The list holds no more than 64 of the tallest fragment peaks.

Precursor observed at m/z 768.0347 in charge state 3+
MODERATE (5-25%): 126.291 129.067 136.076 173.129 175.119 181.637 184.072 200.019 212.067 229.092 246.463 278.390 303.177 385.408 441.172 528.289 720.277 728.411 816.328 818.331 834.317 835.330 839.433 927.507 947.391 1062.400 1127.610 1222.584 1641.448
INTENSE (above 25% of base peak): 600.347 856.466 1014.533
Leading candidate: NNPDFTEEDLLSAQQPSIQR
Match probability: 99%
Close rivals: nothing close
PTMs: none
Elemental formula: C97H152N28O37
Precursor error: -2.2 ppm
Matched intensity: 69%
Bond coverage: 12 of 19
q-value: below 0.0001
Observed mass: 2301.082 Da
Identified fragments: 175.119 is y1+, 212.067 is b2-NH3+, 229.092 is b2+, 303.177 is y2+, 441.172 is b4+, 600.347 is y5+, 728.411 is y6+, 818.331 is b7+, 839.433 is y7-NH3+, 856.466 is y7+, 927.507 is y8+, 1014.533 is y9+, 1062.400 is b9+, 1127.610 is y10+

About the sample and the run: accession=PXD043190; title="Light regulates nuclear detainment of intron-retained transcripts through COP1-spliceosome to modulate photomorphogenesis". Source species: Arabidopsis thaliana. Recorded for this sample: genotype: DCS1 overexpression (YFP tag); treatment: immunoprecipitation bait DCS1 (YFP tag). The enzyme used for digestion was trypsin. Fragmentation: HCD; instrument: Orbitrap Fusion.